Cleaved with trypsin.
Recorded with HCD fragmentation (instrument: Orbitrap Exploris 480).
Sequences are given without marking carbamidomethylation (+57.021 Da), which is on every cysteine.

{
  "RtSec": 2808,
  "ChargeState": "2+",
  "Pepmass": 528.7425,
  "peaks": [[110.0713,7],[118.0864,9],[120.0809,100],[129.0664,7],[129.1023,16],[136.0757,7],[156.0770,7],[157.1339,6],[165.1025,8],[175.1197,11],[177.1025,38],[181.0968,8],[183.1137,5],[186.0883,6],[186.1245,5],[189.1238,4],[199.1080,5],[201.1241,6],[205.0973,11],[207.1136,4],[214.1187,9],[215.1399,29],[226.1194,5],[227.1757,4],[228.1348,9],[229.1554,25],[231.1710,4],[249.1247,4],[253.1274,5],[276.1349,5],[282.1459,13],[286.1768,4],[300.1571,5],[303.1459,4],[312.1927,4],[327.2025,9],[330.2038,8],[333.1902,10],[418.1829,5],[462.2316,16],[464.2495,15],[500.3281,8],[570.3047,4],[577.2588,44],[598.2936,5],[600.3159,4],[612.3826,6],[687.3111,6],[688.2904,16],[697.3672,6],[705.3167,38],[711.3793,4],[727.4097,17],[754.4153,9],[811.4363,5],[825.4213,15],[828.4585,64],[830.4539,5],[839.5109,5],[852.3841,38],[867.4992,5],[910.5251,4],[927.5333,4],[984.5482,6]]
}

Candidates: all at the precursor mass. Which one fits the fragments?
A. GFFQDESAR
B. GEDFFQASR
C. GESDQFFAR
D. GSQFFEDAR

Choose A, GFFQDESAR. Series b and y, matched ions: 7 for A, 2 for B, 1 for C and 1 for D.

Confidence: 0.99
Matched peaks:
y1 175.1197
y3 333.1902
y4 462.2316
y5 577.2588
y6 705.3167
y7 852.3841
b2 205.0973
y6-H2O 687.3111
y6-NH3 688.2904
y7-NH3²⁺ 418.1829
a2 177.1025
internal FQ 276.1349
F immonium 120.0809